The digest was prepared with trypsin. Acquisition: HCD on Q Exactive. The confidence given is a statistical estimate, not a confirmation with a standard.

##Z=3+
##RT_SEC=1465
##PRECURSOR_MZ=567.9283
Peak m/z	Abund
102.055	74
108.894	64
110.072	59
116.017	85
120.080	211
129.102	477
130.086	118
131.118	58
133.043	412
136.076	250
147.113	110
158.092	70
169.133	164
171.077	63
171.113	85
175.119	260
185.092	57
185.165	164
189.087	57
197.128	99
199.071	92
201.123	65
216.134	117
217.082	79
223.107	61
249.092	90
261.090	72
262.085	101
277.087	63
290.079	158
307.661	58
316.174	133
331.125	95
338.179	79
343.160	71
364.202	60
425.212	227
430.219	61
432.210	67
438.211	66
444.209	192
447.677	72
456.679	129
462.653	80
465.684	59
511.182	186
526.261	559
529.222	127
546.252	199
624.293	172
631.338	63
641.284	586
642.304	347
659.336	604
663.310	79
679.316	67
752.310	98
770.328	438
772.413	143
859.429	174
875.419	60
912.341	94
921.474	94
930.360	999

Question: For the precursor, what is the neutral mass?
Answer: With 1.00728 as the proton mass, (m/z − 1.00728) × 3 = 1700.763 Da.

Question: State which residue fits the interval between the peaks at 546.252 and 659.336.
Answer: The separation is 113.084, consistent with leucine or isoleucine (L/I) at residue mass 113.084.

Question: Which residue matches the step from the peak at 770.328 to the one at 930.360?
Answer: Peak-to-peak difference 160.032; matches cysteine (C) with carbamidomethylation, residue mass 160.031.

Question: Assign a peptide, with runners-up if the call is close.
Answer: SKTDNLIC(+57.02)EDTSYR, confident

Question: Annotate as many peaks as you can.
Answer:
- imm(E), 102.055
- imm(C(cam)), 133.043
- imm(Y), 136.076
- y1-NH3, 158.092
- int TS-H2O, 171.077
- y1, 175.119
- int TS, 189.087
- int TD-H2O, 199.071
- b2, 216.134
- int TD, 217.082
- int C(+57.02)E-CO, 262.085
- int C(+57.02)E, 290.079
- int TDN, 331.125
- y2, 338.179
- int DNL, 343.160
- y3, 425.212
- b4, 432.210
- int TDNL, 444.209
- y7-H2O++, 456.679
- y7++, 465.684
- y4, 526.261
- b5-NH3, 529.222
- b5, 546.252
- a6, 631.338
- y5, 641.284
- b6-NH3, 642.304
- b6, 659.336
- y6-H2O, 752.310
- y6, 770.328
- b7, 772.413
- y7-H2O, 912.341
- y7, 930.360

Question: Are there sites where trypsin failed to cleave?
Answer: 1 skipped, after K2.

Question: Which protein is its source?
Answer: Apolipoprotein B-100 (apoba, A0A1S3SQ44), residues 1729 to 1742.